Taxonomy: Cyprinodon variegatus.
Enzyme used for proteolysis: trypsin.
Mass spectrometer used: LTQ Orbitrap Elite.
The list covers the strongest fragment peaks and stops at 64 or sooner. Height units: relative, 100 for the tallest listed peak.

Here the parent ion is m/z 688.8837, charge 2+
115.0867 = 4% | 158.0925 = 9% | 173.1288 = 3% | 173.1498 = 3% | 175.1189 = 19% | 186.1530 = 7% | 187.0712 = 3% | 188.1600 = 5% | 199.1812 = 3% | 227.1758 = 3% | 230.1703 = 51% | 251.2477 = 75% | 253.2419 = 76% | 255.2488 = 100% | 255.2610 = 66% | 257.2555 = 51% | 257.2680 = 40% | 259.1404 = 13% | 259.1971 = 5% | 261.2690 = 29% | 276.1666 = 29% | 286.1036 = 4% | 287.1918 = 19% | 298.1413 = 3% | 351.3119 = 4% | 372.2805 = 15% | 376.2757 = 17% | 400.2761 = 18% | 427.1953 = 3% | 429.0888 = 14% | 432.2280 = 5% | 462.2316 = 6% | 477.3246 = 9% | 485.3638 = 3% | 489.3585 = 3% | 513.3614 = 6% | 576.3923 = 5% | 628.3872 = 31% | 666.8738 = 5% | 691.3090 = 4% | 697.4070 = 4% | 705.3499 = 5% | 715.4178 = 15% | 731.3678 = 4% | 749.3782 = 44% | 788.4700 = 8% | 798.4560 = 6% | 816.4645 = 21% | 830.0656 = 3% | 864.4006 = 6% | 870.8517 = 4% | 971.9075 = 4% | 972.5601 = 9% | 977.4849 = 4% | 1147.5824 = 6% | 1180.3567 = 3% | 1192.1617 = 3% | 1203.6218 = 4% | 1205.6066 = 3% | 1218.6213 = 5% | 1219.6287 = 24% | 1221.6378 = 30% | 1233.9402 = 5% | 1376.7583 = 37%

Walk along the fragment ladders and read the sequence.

The precursor sits at m/z 688.8837 with charge 2+, so the neutral mass is 1375.753 Da.

y series from the C-terminal end, starting value H2O + H+ (19.018):
y1 175.1189: +156.1011 = R
y2 276.1666: +101.0477 = T
y(n) 462.2316: +186.0650 = perhaps W, or A + D, or E + G (order unknown)
y(n) 749.3782: +287.1466 = perhaps M + R, or T + W (order unknown)
y(n) 864.4006: +115.0224 = D
y(n) 977.4849: +113.0843 = L/I
Step from the final y ion to the whole peptide (MH+): 399.28 = perhaps A + V, or G + L/I, after taking off the terminal +229.16 (order unknown)

b series, N-terminal residue first, counted from a proton (1.007):
b1 287.1918: +286.1845 = G with the terminal +229.16
b2 400.2761: +113.0843 = L/I
b3 513.3614: +113.0853 = L/I
b4 628.3872: +115.0258 = D
b5 715.4178: +87.0306 = S
b6 816.4645: +101.0467 = T
b(n) 972.5601: +156.0956 = perhaps R, or G + V (order unknown)
How far from the last b ion to MH+ minus water? 386.19 = a gap that this step does not resolve

Across the two ladders, b 816.4645 to the complement of y 462.2316: 99.07 = V
Across the two ladders, b 972.5601 to the complement of y 462.2316: 57.02 = G
Across the two ladders, b 972.5601 to the complement of y 276.1666: 129.04 = E

Matched peptide: [TMT6plex]-GIIDSTVGETR. Calculated mass: 1375.751 Da. Note that the steps do not separate L from I.

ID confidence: 99%
Fragment annotation: 158.0925 -> y1-NH3, 175.1189 -> y1, 230.1703 -> tag ion, 259.1404 -> y2-NH3, 259.1971 -> a1, 276.1666 -> y2, 287.1918 -> b1, 372.2805 -> a2, 400.2761 -> b2, 462.2316 -> y4, 485.3638 -> a3, 513.3614 -> b3, 628.3872 -> b4, 697.4070 -> b5-H2O, 715.4178 -> b5, 731.3678 -> y7-H2O, 749.3782 -> y7, 788.4700 -> a6, 798.4560 -> b6-H2O, 816.4645 -> b6, 864.4006 -> y8, 972.5601 -> b8, 977.4849 -> y9, 1376.7583 -> parent